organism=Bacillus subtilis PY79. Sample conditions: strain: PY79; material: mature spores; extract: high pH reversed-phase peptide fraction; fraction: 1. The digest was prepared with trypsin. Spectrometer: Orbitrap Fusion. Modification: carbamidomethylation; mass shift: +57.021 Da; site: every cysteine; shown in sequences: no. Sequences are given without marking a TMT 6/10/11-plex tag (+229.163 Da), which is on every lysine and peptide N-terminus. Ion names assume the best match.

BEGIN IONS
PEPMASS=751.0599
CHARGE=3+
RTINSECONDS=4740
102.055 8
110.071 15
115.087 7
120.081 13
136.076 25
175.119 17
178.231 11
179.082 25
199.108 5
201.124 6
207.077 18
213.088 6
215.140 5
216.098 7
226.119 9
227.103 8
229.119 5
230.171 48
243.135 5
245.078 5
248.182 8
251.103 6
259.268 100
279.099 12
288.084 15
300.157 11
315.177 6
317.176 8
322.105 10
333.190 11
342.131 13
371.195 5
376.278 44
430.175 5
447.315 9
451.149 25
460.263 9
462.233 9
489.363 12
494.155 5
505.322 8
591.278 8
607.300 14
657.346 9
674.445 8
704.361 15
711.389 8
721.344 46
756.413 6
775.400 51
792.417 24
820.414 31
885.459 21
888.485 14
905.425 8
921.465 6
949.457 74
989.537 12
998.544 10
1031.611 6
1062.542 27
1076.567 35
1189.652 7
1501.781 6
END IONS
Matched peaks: [(102.06, "E immonium"), (175.12, "y1"), (230.17, "whole tag"), (315.18, "y3-H2O"), (333.19, "y3"), (460.26, "b2"), (462.23, "y4"), (591.28, "y5"), (607.30, "b3"), (657.35, "b4-CH4SO"), (704.36, "y6"), (721.34, "b4"), (756.41, "b5-CH4SO"), (775.40, "y7"), (792.42, "a5"), (820.41, "b5"), (885.46, "b6-CH4SO"), (888.49, "y8"), (921.47, "a6"), (949.46, "b6"), (989.54, "y9"), (998.54, "b7-CH4SO"), (1062.54, "b7"), (1076.57, "y10"), (1189.65, "y11")]
Peptide call: TEM[+15.9949]NVELISTIAIEEGTR
Match confidence: high
Modifications: oxidation on M3 | Chemical formula: C92[13C]4H164N23[15N]O35S | Calculated monoisotopic mass: 2250.1616 Da | Precursor mass error: -1.7 ppm | Bonds covered: 15 of 17 | Protein match: Elongation factor Tu (tuf, P33166) | Position in protein: 359-376 | Taxon: Bacillus subtilis | Precursor neutral mass: 2250.158 Da | Peptide ends: one end was not made by the enzyme | Stretches of unproven order: T1-E2, G16-T17